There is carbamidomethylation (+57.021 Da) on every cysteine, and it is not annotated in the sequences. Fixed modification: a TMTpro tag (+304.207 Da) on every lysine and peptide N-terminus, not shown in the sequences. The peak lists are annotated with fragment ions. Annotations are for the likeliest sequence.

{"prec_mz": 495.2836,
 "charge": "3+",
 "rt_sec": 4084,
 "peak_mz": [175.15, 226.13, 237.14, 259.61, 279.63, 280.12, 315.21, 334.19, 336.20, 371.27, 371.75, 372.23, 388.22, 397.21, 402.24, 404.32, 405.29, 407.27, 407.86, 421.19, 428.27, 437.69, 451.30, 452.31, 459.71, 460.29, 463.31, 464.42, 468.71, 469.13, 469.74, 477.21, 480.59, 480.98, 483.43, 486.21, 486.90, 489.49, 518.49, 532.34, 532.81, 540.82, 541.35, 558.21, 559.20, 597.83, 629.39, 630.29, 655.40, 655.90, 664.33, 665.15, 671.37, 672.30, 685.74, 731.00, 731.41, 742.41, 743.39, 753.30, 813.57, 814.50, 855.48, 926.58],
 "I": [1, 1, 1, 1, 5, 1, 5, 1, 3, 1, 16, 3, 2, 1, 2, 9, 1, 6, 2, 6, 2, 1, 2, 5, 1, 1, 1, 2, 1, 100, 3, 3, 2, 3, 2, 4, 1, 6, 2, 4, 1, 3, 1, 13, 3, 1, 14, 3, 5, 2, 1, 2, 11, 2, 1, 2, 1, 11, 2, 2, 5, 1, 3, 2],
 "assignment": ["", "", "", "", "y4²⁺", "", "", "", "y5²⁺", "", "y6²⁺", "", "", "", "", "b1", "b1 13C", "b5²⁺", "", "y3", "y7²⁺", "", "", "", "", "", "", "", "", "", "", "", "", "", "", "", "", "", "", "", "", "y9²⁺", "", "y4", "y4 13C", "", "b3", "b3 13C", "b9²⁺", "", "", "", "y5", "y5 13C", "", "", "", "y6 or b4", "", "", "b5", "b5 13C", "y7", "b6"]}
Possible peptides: {"VPQLAIHMDR": "99%"}
Elemental formula: C59[13C]7H111N17[15N]2O17S | Calculated mass: 1482.8302 Da | Precursor mass error: -0.8 ppm | Share of listed intensity explained: 40% | Backbone bonds with an ion: 7 of 9 | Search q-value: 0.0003 | Source protein: Probable M18 family aminopeptidase 2 (apeB, A0ABY3WHE1) | Precursor neutral mass: 1482.829 Da

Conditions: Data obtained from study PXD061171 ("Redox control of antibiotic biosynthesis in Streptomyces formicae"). Biological source: Streptomyces formicae. Recorded for this sample: material: whole-cell biomass; medium: SFM agar; time: 5 days growth. The proteins underwent trypsin digestion. Measured on Orbitrap Eclipse (CID). Fragment tolerance: 0.5 m/z.